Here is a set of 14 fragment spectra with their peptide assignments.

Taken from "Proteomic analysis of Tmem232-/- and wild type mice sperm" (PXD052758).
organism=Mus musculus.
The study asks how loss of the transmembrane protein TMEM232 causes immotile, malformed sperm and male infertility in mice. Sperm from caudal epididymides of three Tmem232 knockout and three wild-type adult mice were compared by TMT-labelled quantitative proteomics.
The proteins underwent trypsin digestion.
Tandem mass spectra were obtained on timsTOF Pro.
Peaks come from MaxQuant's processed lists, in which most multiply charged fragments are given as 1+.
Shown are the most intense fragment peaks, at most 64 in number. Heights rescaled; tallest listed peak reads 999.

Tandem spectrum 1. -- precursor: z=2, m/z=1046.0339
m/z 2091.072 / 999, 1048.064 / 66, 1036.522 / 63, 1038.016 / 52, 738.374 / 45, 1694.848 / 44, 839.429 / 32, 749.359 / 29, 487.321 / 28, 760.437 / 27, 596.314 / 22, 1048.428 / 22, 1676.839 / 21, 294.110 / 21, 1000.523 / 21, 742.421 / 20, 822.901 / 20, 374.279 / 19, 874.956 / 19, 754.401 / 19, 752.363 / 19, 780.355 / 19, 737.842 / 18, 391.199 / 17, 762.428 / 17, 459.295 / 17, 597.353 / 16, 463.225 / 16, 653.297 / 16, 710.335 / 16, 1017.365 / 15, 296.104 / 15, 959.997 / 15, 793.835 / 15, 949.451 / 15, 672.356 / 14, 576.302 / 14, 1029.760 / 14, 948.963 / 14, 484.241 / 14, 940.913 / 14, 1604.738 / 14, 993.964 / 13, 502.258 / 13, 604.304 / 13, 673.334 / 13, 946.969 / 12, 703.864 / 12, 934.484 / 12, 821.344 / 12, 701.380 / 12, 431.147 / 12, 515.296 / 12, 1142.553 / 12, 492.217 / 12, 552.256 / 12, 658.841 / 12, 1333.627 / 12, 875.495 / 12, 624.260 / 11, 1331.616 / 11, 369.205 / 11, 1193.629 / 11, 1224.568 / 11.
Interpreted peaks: {"760.437": "y6", "1676.839": "y14", "502.258": "b5", "738.374": "b7 +VH", "552.256": "b10^2 +NNH", "1331.616": "b12 +ID", "742.421": "y6-H2O", "484.241": "b5-H2O", "949.451": "b9-NH3"}
Best match: SLDVSVHNNHIDPVEFLR
Confidence in the match: 90%
Competing matches: -
Chemical formula: C92H143N27O29 | Bonds covered: 5 of 17 | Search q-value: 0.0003 | Taxon: Mus musculus | Order not shown by the fragments: S1-V4, V6-H7, N8-H10, I11-D12, P13-R18

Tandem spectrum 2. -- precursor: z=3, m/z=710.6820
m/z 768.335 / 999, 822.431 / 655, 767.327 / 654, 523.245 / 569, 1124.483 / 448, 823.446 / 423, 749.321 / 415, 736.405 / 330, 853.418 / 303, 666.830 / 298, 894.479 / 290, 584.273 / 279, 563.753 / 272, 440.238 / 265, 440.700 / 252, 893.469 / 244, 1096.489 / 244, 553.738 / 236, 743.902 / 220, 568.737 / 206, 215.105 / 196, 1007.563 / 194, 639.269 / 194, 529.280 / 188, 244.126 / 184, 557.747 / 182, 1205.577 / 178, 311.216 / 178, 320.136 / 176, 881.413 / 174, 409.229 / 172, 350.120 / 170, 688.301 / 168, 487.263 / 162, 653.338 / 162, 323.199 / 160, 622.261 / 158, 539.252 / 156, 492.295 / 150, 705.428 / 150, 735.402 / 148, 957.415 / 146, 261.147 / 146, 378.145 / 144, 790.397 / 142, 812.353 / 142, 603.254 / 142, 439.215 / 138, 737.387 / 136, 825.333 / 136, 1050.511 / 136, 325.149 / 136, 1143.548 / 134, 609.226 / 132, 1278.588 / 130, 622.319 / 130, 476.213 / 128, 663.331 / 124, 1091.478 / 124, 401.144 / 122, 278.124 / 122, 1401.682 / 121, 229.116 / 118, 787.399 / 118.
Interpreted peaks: {"523.245": "y4", "622.319": "y5 +V", "735.402": "y6 +I", "822.431": "y7 +S", "893.469": "y8 +A", "639.269": "b6", "320.136": "b6^2", "767.327": "b7 +Q", "1124.483": "b10 +IDE", "244.126": "y2-NH3", "737.387": "y13-H2O^2", "749.321": "b7-H2O", "553.738": "b10-H2O^2", "1096.489": "a10", "476.213": "VDFN internal"}
Best match: AHIDDSQIDELASIVDFNK
Confidence in the match: 90%
Competing matches: -
Chemical formula: C92H144N24O34 | Bonds covered: 8 of 18 | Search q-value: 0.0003 | Taxon: Mus musculus | Order not shown by the fragments: A1-S6, I8-E10, D16-K19

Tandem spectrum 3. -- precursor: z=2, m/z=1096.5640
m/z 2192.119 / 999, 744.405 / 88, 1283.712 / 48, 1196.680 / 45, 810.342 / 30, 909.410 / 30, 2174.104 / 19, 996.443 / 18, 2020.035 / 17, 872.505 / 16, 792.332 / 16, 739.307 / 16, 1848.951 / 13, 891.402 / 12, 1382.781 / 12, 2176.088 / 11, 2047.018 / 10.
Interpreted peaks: {"744.405": "y6", "872.505": "y7 +K", "1196.680": "y10 +PNL", "1283.712": "y11 +S", "1382.781": "y12 +V", "2020.035": "y18", "739.307": "b7", "810.342": "b8 +A", "909.410": "b9 +V", "996.443": "b10 +S", "792.332": "b8-H2O", "891.402": "b9-H2O", "2192.119": "prec"}
Best match: ATTAC[Carbamidomethyl]SFAVSPNLKPMQQIK
Confidence in the match: 90%
Competing matches: -
Chemical formula: C95H158N26O29S2 | Bonds covered: 7 of 19 | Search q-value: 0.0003 | Order not shown by the fragments: A1-T2, T3-F7, P11-L13, P15-K20

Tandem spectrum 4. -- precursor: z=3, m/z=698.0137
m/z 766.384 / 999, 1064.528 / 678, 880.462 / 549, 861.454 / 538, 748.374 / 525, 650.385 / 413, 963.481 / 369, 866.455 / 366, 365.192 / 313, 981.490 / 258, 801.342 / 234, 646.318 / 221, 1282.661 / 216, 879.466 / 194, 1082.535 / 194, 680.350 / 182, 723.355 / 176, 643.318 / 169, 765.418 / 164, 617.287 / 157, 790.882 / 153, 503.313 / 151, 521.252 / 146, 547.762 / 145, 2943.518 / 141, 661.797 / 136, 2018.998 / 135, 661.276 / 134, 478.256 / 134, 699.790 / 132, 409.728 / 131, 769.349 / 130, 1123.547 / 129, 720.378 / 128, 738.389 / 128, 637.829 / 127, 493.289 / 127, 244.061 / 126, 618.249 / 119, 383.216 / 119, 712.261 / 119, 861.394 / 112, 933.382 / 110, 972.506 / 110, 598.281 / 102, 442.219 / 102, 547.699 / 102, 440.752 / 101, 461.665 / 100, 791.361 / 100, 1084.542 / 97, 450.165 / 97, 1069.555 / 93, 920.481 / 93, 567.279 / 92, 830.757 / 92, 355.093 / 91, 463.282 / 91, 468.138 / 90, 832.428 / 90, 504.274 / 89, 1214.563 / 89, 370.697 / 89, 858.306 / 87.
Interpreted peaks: {"503.313": "y5", "650.385": "y6 +F", "765.418": "y7 +D", "383.216": "y7^2", "866.455": "y8 +T", "981.490": "y9 +D", "1082.535": "y10 +T", "365.192": "b3 +NLH", "766.384": "b8", "879.466": "b9 +L", "963.481": "y9-H2O", "1064.528": "y10-H2O", "598.281": "y11-H2O^2", "748.374": "b8-H2O", "861.454": "b9-H2O", "547.762": "b11-NH3^2", "738.389": "a8"}
Best match: NLHGVTGSLMTDTDFVSAVK
Confidence in the match: 90%
Competing matches: -
Chemical formula: C90H146N24O31S | Bonds covered: 9 of 19 | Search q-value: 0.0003 | Taxon: Mus musculus | Order not shown by the fragments: N1-H3, G4-S8, V16-K20

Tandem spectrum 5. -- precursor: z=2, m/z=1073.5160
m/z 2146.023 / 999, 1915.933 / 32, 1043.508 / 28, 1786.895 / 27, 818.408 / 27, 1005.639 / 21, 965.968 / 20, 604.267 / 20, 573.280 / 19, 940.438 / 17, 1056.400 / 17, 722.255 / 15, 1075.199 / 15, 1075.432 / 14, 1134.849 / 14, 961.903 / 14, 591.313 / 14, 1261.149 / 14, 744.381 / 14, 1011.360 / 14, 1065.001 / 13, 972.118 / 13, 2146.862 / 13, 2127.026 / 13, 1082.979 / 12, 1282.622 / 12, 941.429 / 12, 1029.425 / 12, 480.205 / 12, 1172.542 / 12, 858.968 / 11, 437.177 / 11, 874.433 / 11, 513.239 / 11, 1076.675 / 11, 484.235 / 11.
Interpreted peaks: {"591.313": "y5", "1043.508": "y9", "1172.542": "y10 +E", "1786.895": "y15", "1915.933": "y16 +E", "604.267": "b5", "1282.622": "y11-H2O", "1065.001": "prec-NH3^2", "2146.023": "prec"}
Best match: TEEPFIEKEPEPELESSR
Confidence in the match: 90%
Competing matches: -
Chemical formula: C93H144N22O36 | Bonds covered: 6 of 17 | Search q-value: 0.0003 | Taxon: Mus musculus | Order not shown by the fragments: T1-E2, P4-F5, I6-K8, P10-E13, L14-R18

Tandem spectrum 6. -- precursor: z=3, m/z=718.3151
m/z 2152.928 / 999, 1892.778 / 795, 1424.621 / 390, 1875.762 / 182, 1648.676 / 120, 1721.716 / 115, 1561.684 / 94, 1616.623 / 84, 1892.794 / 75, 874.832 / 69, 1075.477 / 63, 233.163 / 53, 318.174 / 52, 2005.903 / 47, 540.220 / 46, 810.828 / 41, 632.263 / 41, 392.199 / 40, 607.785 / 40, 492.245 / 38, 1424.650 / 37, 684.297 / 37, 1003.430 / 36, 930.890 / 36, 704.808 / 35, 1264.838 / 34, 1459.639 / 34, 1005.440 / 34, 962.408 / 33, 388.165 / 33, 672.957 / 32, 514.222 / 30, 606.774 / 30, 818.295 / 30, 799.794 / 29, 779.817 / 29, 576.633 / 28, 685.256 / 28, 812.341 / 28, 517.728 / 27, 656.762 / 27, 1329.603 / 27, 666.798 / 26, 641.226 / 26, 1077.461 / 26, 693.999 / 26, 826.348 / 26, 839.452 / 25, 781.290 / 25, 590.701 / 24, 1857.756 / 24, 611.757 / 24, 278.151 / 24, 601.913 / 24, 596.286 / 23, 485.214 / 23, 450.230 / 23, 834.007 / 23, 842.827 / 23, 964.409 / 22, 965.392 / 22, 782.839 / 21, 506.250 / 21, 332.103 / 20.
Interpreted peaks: {"278.151": "y2 +MK", "392.199": "y3 +N", "962.408": "y7", "1075.477": "y8 +L", "606.774": "y9^2 +H", "1424.621": "y11 +PD", "1561.684": "y12 +H", "1721.716": "y13 +C[Carbamidomethyl]", "1892.778": "y15 +GN", "1003.430": "y16^2 +I", "1648.676": "b13", "1875.762": "b15 +IN", "1857.756": "b15-H2O", "233.163": "a2", "2152.928": "prec", "332.103": "GNC[Carbamidomethyl] internal", "388.165": "C[Carbamidomethyl]IN internal"}
Best match: FIGNC[Carbamidomethyl]HPDHLHC[Carbamidomethyl]C[Carbamidomethyl]INMK
Confidence in the match: 99%
Competing matches: -
Chemical formula: C90H137N29O25S4 | Bonds covered: 11 of 16 | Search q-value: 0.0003 | Taxon: Mus musculus | Order not shown by the fragments: G3-N4, P7-D8, H11-C13, M16-K17

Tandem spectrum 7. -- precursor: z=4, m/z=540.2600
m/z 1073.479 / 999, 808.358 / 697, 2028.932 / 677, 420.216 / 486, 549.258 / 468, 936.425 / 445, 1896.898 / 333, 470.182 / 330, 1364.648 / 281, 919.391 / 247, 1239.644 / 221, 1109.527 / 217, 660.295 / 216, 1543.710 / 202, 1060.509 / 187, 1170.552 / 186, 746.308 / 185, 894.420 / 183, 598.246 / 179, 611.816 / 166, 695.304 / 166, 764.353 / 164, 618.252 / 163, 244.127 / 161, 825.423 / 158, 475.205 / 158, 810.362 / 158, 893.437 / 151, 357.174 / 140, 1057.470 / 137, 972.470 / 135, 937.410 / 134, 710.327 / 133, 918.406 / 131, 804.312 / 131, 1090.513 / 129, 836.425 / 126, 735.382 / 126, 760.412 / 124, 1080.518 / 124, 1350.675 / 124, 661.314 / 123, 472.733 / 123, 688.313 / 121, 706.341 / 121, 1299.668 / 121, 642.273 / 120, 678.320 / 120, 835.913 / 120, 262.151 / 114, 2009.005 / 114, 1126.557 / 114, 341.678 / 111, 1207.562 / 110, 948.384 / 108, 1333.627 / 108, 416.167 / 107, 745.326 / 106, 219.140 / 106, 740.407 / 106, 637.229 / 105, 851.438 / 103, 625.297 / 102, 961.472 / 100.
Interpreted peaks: {"262.151": "y2 +SR", "420.216": "y4 +GT", "549.258": "y5 +E", "808.358": "y7 +MQ", "936.425": "y8 +Q", "1073.479": "y9 +H", "1299.668": "y11 +LI", "835.913": "y14^2 +KDQ", "893.437": "y15^2 +D", "972.470": "b8", "611.816": "b10^2 +IH", "1350.675": "b11 +Q", "1896.898": "b16", "660.295": "y6-NH3", "918.406": "y8-H2O", "919.391": "y8-NH3", "357.174": "b6-H2O^2"}
Best match: IMQDKDQLIHQMQEGTSR
Confidence in the match: 90%
Competing matches: -
Chemical formula: C88H148N28O31S2 | Bonds covered: 10 of 17 | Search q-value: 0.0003 | Taxon: Mus musculus | Order not shown by the fragments: I1-Q3, K5-Q7, M12-Q13, G15-T16, S17-R18

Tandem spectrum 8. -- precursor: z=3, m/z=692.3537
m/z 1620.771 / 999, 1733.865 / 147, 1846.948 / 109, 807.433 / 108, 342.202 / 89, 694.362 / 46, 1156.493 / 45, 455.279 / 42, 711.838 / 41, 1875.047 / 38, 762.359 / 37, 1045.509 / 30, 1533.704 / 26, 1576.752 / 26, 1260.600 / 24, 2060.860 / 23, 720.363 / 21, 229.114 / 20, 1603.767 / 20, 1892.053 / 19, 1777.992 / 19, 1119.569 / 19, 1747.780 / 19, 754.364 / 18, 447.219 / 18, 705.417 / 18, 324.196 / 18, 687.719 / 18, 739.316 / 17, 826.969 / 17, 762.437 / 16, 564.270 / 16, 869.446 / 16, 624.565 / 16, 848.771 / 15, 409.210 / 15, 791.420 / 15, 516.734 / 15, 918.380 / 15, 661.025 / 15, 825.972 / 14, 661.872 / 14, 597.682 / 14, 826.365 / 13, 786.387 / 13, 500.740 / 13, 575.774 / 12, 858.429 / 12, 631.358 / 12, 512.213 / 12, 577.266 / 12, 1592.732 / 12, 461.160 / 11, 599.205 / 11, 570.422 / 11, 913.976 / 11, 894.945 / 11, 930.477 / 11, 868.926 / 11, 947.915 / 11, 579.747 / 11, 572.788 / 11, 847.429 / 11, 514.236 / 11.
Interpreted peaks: {"720.363": "y6", "1045.509": "y9 +THS", "572.788": "y10^2 +V", "711.838": "y12^2 +YD", "762.359": "y13^2 +T", "1620.771": "y14 +P", "1733.865": "y15 +L", "1846.948": "y16 +I", "229.114": "b2 +DI", "342.202": "b3 +I", "455.279": "b4 +L", "564.270": "y10-NH3^2", "1603.767": "y14-NH3", "858.429": "y15-H2O^2", "324.196": "b3-H2O"}
Best match: DIILPTYDVTHSTLEAMR
Confidence in the match: 90%
Competing matches: -
Chemical formula: C91H147N23O30S | Bonds covered: 8 of 17 | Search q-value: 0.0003 | Taxon: Mus musculus | Order not shown by the fragments: D1-I2, Y7-D8, T10-S12, T13-R18

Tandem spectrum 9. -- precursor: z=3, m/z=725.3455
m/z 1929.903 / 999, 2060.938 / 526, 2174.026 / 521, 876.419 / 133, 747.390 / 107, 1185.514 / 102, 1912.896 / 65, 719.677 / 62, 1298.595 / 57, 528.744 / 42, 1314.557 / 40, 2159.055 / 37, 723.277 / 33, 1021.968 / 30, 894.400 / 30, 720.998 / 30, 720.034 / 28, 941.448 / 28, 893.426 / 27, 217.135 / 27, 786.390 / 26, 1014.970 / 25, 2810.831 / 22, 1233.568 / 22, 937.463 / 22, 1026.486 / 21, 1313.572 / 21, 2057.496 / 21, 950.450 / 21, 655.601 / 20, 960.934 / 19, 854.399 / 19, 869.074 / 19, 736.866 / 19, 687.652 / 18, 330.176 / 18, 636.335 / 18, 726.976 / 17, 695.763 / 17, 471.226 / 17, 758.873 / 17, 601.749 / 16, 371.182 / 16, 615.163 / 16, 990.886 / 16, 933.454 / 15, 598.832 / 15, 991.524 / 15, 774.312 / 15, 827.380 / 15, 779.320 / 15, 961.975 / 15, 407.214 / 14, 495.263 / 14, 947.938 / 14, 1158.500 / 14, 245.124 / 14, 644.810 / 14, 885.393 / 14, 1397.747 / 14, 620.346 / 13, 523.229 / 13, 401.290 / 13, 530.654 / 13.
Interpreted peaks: {"747.390": "y6", "876.419": "y7 +E", "495.263": "y8^2 +I", "1233.568": "y10 +DE", "893.426": "y15^2", "1929.903": "y17 +GS", "2060.938": "y18 +M", "687.652": "y18^3", "941.448": "b9", "471.226": "b9^2", "528.744": "b10^2 +D", "1185.514": "b11 +E", "1298.595": "b12 +I", "1912.896": "y17-NH3", "1021.968": "y18-H2O^2", "371.182": "b4-H2O", "217.135": "a2", "719.677": "prec-NH3^3", "2174.026": "prec"}
Best match: IMGSQSHLSDEIEEQTLEK
Confidence in the match: 90%
Competing matches: -
Chemical formula: C90H148N24O36S | Bonds covered: 8 of 18 | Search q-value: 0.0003 | Taxon: Mus musculus | Order not shown by the fragments: G3-S4, Q5-S9, E14-K19

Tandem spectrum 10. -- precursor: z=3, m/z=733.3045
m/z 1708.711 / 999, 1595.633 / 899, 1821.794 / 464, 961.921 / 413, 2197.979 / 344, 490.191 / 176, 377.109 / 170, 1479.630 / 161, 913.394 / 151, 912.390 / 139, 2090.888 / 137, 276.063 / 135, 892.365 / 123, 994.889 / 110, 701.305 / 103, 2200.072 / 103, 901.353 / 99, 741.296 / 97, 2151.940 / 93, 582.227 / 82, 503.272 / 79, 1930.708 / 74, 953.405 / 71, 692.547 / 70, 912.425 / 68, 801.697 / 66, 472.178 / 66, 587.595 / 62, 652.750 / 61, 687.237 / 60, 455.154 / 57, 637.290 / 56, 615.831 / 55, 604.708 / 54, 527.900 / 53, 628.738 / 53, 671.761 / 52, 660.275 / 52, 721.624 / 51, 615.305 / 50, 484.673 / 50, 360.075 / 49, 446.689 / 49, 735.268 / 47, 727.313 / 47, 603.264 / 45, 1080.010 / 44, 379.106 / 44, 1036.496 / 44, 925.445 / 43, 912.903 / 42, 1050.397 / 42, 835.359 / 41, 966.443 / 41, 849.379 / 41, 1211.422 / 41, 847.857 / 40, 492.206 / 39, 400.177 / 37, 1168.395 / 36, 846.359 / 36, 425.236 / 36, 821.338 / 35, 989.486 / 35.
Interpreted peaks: {"835.359": "y6", "892.365": "y7 +G", "446.689": "y7^2", "1595.633": "y14", "1708.711": "y15 +I", "1821.794": "y16 +L", "961.921": "y17^2 +T", "276.063": "b2 +DC[Carbamidomethyl]", "377.109": "b3 +T", "490.191": "b4 +L", "846.359": "y15-NH3^2", "953.405": "y17-NH3^2", "472.178": "b4-H2O", "727.313": "prec-H2O^3"}
Best match: DC[Carbamidomethyl]TLIDAAQC[Carbamidomethyl]GTGPC[Carbamidomethyl]C[Carbamidomethyl]DKR
Confidence in the match: 90%
Competing matches: -
Chemical formula: C84H140N28O33S4 | Bonds covered: 6 of 18 | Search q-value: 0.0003 | Taxon: Mus musculus | Order not shown by the fragments: D1-C2, D6-T12, P14-R19

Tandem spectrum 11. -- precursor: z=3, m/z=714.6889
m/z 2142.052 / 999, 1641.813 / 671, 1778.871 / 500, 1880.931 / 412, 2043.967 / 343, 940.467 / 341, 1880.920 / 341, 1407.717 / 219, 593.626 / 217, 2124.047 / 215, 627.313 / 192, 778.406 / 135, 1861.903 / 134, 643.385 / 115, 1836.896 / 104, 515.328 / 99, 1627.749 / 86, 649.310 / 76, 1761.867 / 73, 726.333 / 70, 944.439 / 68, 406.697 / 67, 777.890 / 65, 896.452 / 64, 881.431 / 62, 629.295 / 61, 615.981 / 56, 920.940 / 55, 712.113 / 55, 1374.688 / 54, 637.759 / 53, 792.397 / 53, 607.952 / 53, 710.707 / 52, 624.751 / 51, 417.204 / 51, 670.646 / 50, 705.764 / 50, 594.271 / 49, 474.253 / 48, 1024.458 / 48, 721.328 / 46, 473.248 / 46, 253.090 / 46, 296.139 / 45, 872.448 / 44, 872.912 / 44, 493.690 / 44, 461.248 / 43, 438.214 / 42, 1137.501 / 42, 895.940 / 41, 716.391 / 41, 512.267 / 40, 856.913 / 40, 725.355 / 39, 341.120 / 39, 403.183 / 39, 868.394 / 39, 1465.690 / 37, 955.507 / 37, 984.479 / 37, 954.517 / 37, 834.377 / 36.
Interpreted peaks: {"515.328": "y4", "643.385": "y5 +Q", "1407.717": "y11", "777.890": "y12^2 +F", "1641.813": "y13 +S", "1778.871": "y14 +H", "593.626": "y14^3", "940.467": "y15^2 +T", "627.313": "y15^3", "1627.749": "b13", "984.479": "b16^2 +VLQ", "954.517": "y8-NH3", "1761.867": "y14-NH3", "881.431": "y14-NH3^2", "1861.903": "y15-H2O", "2142.052": "prec"}
Best match: VYTHSFLC[Carbamidomethyl]YGRDQVLQR
Confidence in the match: 99%
Competing matches: -
Chemical formula: C95H144N28O27S | Bonds covered: 8 of 16 | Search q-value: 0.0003 | Taxon: Mus musculus | Order not shown by the fragments: V1-Y2, L7-D12, V14-Q16

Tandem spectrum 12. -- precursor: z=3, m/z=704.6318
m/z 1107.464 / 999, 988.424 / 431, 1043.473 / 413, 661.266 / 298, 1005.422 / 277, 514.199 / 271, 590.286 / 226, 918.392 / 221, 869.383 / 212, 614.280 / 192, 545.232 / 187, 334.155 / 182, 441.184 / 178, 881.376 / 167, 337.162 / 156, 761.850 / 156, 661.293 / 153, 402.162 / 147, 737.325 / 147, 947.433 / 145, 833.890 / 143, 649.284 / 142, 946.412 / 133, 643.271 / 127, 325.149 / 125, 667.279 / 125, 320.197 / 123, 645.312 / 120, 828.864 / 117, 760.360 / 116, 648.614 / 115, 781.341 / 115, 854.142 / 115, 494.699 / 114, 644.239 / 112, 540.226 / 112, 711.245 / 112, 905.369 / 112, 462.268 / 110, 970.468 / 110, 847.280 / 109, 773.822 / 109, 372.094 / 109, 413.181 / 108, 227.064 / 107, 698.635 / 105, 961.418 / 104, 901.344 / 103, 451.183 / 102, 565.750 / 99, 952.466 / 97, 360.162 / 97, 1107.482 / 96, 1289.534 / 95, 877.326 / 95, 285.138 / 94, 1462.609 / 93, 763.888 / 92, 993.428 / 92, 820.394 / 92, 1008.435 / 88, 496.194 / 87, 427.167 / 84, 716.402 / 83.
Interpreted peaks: {"590.286": "y4", "737.325": "y5 +M[Oxidation]", "881.376": "y7 +GS", "441.184": "y7^2", "1107.464": "y9 +PE", "514.199": "b4", "661.266": "b5 +F", "918.392": "b7 +WA", "1005.422": "b8 +S", "760.360": "y6-CH4SO", "946.412": "y8-CH4SO", "1043.473": "y9-CH4SO", "545.232": "y9-H2O^2", "496.194": "b4-H2O", "643.271": "b5-H2O", "644.239": "b5-NH3", "451.183": "b7-NH3^2", "494.699": "b8-NH3^2", "698.635": "prec-H2O^3"}
Best match: DNFHFWASPEGSM[Oxidation]HFMR
Confidence in the match: 90%
Competing matches: -
Chemical formula: C95H126N26O26S2 | Bonds covered: 7 of 16 | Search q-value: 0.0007 | Taxon: Mus musculus | Order not shown by the fragments: D1-H4, W6-A7, P9-E10, G11-S12, H14-R17

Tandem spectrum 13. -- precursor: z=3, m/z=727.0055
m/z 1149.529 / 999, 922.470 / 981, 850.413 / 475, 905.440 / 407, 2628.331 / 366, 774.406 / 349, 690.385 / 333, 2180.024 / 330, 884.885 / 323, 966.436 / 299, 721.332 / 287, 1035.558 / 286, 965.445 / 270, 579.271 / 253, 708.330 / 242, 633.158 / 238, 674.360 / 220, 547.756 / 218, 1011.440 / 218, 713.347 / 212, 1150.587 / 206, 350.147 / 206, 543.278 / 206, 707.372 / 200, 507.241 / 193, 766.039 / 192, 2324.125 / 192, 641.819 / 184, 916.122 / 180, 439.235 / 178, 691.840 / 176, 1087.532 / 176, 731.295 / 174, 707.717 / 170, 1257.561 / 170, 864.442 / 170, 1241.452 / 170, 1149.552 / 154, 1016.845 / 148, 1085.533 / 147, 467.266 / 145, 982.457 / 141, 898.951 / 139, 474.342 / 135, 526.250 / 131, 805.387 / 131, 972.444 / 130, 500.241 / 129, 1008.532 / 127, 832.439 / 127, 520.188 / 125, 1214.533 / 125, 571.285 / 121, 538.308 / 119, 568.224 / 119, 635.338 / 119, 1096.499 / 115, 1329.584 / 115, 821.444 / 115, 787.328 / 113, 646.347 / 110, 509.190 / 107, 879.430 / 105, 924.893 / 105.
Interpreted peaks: {"690.385": "y6", "850.413": "y7 +C[Carbamidomethyl]", "965.445": "y8 +D", "547.756": "y9^2 +E", "1257.561": "y10 +Y", "708.330": "b5", "922.470": "b7 +LT", "1085.533": "b8 +Y", "543.278": "b8^2", "1329.584": "b10 +ED", "924.893": "b14^2", "884.885": "y14-H2O^2", "966.436": "y15-H2O^2", "905.440": "b7-NH3", "972.444": "b15-H2O^2", "721.332": "prec-NH3^3", "509.190": "TYED internal", "520.188": "C[Carbamidomethyl]MDL internal"}
Best match: TKYWELTYEDC[Carbamidomethyl]MDLLAK
Confidence in the match: 90%
Competing matches: -
Chemical formula: C98H147N21O31S2 | Bonds covered: 7 of 16 | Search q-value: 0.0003 | Taxon: Mus musculus | Order not shown by the fragments: T1-E5, L6-T7, M12-L14, L15-K17

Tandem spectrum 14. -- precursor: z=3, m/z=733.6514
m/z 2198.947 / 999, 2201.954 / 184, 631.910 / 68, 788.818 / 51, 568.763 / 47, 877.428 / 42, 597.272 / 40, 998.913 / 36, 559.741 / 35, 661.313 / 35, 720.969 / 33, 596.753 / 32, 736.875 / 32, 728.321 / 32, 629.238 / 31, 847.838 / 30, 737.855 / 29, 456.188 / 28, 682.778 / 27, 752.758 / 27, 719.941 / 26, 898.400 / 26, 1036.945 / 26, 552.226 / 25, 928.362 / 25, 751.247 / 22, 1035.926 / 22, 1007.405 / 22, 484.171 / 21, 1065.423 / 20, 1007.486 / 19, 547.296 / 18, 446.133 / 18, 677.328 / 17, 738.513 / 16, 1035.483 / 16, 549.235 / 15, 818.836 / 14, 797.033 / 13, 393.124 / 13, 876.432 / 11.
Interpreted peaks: {"677.328": "y7", "876.432": "y9 +AQ", "898.400": "y16^2", "1035.926": "y18^2 +DC[Carbamidomethyl]", "596.753": "b9^2", "818.836": "b13-NH3^2", "2198.947": "prec"}
Best match: KDC[Carbamidomethyl]C[Carbamidomethyl]YSIHQMAQMGVGEGK
Confidence in the match: 90%
Competing matches: -
Chemical formula: C89H143N27O30S4 | Bonds covered: 5 of 18 | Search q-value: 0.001 | Order not shown by the fragments: D2-C3, C4-Q9, A11-Q12, M13-K19